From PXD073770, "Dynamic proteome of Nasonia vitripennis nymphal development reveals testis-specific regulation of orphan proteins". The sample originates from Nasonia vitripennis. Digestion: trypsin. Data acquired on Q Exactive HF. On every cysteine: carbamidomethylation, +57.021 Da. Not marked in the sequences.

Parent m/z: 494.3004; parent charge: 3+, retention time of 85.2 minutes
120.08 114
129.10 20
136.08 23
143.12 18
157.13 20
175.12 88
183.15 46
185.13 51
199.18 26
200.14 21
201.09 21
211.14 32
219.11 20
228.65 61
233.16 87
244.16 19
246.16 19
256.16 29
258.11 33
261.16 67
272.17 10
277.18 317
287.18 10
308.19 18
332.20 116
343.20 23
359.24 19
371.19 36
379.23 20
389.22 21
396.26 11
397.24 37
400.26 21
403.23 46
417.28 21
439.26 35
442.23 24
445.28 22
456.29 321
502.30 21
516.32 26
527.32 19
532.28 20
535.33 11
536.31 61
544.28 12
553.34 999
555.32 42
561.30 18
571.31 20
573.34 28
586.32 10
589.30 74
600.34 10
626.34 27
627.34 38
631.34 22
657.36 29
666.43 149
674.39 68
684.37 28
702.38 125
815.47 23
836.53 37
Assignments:
m/z 175.12: y1 +R
m/z 246.16: y2 +A
m/z 359.24: y3 +I
m/z 456.29: y4 +P
m/z 228.65: y4²⁺
m/z 553.34: y5 +P
m/z 277.18: y5²⁺
m/z 666.43: y6 +L
m/z 836.53: y8 +GI
m/z 261.16: b2 +IF
m/z 332.20: b3 +A
m/z 445.28: b4 +L
m/z 516.32: b5 +A
m/z 702.38: b7 +EG
m/z 815.47: b8 +I
m/z 536.31: y5-NH3
m/z 627.34: b6-H2O
m/z 684.37: b7-H2O
m/z 233.16: a2
m/z 417.28: a4
m/z 674.39: a7
m/z 157.13: internal AL-CO
m/z 183.15: internal LP-CO
m/z 185.13: internal AL
m/z 201.09: internal AE
m/z 211.14: internal LP
m/z 219.11: internal FA
m/z 256.16: internal ALA
m/z 258.11: internal AEG
m/z 308.19: internal LPP
m/z 371.19: internal LAEG
m/z 379.23: internal PPIA
m/z 403.23: internal FALA
m/z 120.08: imm F
Interpretation: IFALAEGILPPIAR
ID confidence: very high, 99%
Could also be: -
Calculated monoisotopic mass: 1479.8813 Da
Matched intensity: 82%
Protein: Uncharacterized protein (A0A7M7Q3P4)
Species: Nasonia vitripennis
Neutral mass: 1479.879 Da
Order taken from the database: I1-F2